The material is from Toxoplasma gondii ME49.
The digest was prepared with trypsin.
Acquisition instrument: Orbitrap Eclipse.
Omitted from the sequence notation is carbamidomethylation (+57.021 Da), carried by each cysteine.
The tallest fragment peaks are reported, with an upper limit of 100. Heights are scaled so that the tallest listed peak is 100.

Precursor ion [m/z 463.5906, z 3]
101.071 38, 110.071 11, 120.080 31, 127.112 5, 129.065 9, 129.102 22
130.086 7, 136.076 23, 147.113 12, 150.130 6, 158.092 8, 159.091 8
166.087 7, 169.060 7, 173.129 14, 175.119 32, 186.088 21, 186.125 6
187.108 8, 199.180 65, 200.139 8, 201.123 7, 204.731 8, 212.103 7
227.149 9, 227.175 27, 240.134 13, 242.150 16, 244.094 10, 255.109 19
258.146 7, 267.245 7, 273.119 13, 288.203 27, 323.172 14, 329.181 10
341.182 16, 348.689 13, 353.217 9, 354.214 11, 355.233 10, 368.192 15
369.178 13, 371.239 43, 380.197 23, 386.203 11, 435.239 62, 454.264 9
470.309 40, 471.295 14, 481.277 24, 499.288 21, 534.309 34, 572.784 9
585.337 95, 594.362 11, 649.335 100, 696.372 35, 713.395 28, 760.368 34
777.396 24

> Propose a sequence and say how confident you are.
LIQGSLQDVM(+15.99)IR
Confidence in the match: 0.99

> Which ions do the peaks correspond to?
imm Q (101.071), y1-NH3 (158.092), int SL-CO (173.129), y1 (175.119), int QG (186.088), a2 (199.180), int SL (201.123), b2 (227.175), int GSL-H2O (240.134), int IQ (242.150), int QD (244.094), int QGS-H2O (255.109), int GSL (258.146), int QGS (273.119), y2 (288.203), int SLQ (329.181), b3 (355.233), y3-CH4SO (371.239), y6-H2O^2+ (380.197), int IQGS (386.203), y3 (435.239), y4-CH4SO (470.309), a5 (471.295), b5-H2O (481.277), b5 (499.288), y4 (534.309), y5-CH4SO (585.337), b6-H2O (594.362), y5 (649.335), y6-CH4SO (713.395), y6-NH3 (760.368), y6 (777.396)

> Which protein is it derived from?
Uncharacterized protein (TGME49_231410, A0A125YYF7), residues 378 to 389.